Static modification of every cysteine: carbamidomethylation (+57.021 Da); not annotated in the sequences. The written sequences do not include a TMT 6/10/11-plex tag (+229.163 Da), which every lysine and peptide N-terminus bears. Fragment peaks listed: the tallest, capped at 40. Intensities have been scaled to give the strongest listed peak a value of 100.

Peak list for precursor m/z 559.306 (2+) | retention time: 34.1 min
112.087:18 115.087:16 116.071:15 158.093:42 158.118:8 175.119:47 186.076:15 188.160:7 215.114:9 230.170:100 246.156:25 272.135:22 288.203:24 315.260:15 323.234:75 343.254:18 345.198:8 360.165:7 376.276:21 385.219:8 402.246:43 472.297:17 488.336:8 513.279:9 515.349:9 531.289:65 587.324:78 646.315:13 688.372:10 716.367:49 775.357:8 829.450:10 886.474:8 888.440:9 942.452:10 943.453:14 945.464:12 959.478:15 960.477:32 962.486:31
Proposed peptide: LEDELNR
Confidence: 50%
Next best: LEDELGGR (prob. 35%)
Measured neutral mass: 1116.597 Da
Assigned peaks (first sequence):
- y1 +R, 175.119
- y3 +LN, 402.246
- y4 +E, 531.289
- y5 +D, 646.315
- y6 +E, 775.357
- b1 +L, 343.254
- b2 +E, 472.297
- b3 +D, 587.324
- b4 +E, 716.367
- b5 +L, 829.450
- y1-NH3, 158.093
- y2-NH3, 272.135
- y3-NH3, 385.219
- y4-H2O, 513.279
- a1, 315.260
- a4, 688.372
- imm(R-NH3), 112.087
- intact tag, 230.170

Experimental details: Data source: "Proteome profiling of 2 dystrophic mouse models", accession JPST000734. The sample was prepared from Mus musculus. Sample details: strain: C57BL/6 background; material: tibialis anterior muscle; health: mixed: healthy and Duchenne muscular dystrophy models; time: 80 weeks of age; multiplexed genotypes: wild type, mdx, mdx52 (3 mice each); fraction: IEF fraction 21. Protein cleavage by trypsin. How were the spectra acquired? On Q Exactive, using HCD.